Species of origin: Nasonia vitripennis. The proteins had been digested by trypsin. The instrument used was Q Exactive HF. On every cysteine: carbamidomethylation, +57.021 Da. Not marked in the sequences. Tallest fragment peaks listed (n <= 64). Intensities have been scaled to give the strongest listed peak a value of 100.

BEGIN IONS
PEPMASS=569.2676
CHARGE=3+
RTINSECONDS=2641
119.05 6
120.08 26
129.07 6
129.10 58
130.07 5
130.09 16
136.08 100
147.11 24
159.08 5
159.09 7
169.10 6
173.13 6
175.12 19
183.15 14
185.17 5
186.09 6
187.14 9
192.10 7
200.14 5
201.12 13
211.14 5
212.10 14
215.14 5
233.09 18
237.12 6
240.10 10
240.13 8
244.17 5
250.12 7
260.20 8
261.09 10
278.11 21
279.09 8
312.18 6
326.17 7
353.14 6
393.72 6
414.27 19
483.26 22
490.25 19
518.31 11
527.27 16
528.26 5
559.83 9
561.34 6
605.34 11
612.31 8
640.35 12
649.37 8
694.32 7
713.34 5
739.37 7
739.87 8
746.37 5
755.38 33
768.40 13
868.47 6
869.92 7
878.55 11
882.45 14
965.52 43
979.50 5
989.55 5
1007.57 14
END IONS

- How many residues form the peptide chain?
  Number of residues: 14.

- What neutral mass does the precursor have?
  1704.781 Da, calculated as (m/z − 1.00728) × 3.

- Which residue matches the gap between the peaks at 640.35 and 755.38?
  A gap of 115.03 fits aspartate (D), residue mass 115.03.

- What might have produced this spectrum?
  YNYDGQPIDISQHR
Conf.: 99%
Not ruled out: none in contention

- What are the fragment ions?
  imm(Y) = 136.08, y1 = 175.12, a2 = 250.12, b2-NH3 = 261.09, b2 = 278.11, y2 = 312.18, internal-PID = 326.17, y8++ = 483.26, y4 = 527.27, y5 = 640.35, y6 = 755.38, y7 = 868.47, y8 = 965.52

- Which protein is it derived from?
  Uncharacterized protein (A0A7M7G0T6), residues 537 to 550.

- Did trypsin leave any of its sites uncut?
  None were missed.

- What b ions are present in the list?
  b2.